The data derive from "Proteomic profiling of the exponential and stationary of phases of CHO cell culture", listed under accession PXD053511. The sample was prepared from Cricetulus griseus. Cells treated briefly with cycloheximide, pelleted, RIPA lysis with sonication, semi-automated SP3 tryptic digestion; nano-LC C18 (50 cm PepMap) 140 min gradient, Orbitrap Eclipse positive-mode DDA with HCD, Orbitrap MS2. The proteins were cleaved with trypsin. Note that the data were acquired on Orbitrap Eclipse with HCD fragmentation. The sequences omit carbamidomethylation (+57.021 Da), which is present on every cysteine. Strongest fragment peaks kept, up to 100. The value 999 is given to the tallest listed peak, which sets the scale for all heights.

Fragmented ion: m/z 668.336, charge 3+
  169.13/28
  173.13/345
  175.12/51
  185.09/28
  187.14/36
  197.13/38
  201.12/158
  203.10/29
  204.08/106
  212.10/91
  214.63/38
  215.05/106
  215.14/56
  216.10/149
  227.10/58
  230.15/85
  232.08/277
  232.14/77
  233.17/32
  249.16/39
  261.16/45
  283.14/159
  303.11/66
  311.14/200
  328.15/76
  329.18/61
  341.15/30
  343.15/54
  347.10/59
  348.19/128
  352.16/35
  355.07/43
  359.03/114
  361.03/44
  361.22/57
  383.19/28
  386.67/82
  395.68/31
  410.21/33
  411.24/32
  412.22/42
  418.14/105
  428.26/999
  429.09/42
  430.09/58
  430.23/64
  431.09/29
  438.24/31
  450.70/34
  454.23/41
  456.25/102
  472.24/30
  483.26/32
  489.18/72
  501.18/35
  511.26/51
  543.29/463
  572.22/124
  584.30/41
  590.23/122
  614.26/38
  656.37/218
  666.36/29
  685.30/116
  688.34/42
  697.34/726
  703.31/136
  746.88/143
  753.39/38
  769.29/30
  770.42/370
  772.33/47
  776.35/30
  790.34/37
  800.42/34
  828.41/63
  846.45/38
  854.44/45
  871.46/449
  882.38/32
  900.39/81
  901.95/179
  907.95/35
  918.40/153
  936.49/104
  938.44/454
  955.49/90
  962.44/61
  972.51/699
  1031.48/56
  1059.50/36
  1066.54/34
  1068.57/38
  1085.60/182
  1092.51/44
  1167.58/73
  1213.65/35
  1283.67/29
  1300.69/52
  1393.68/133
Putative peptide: ACADATLSQITTNIDPVGR (almost certain, 99%)
Modified residues: only the fixed ones | Calculated monoisotopic mass: 2001.9790 Da | Intensity explained: 59% | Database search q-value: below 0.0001 | Source protein: Guanine nucleotide binding protein (G protein), beta 1 (Gnb1, G3I1X8) | Residues: 24-42 | Species: Cricetulus griseus | Neutral mass: 2001.986 Da
Fragment annotation: 169.13 -> internal-PV-CO | 173.13 -> internal-LS-CO | 175.12 -> y1 | 185.09 -> internal-TT-H2O | 187.14 -> internal-TL-CO | 197.13 -> internal-PV | 201.12 -> internal-LS | 203.10 -> internal-TT | 204.08 -> a2 | 214.63 -> y4²⁺ | 215.14 -> internal-TL | 216.10 -> internal-SQ | 232.08 -> b2 | 232.14 -> y2 | 303.11 -> b3 | 329.18 -> internal-LSQ | 347.10 -> internal-CAD | 411.24 -> y4-NH3 | 418.14 -> b4 | 428.26 -> y4 | 430.23 -> internal-TLSQ | 489.18 -> b5 | 543.29 -> y5 | 572.22 -> b6-H2O | 590.23 -> b6 | 656.37 -> y6 | 685.30 -> b7-H2O | 703.31 -> b7 | 753.39 -> y7-NH3 | 770.42 -> y7 | 772.33 -> b8-H2O | 790.34 -> b8 | 854.44 -> y8-NH3 | 871.46 -> y8 | 900.39 -> b9-H2O | 918.40 -> b9 | 955.49 -> y9-NH3 | 972.51 -> y9 | 1031.48 -> b10 | 1068.57 -> y10-NH3 | 1085.60 -> y10 | 1213.65 -> y11 | 1283.67 -> y12-NH3 | 1300.69 -> y12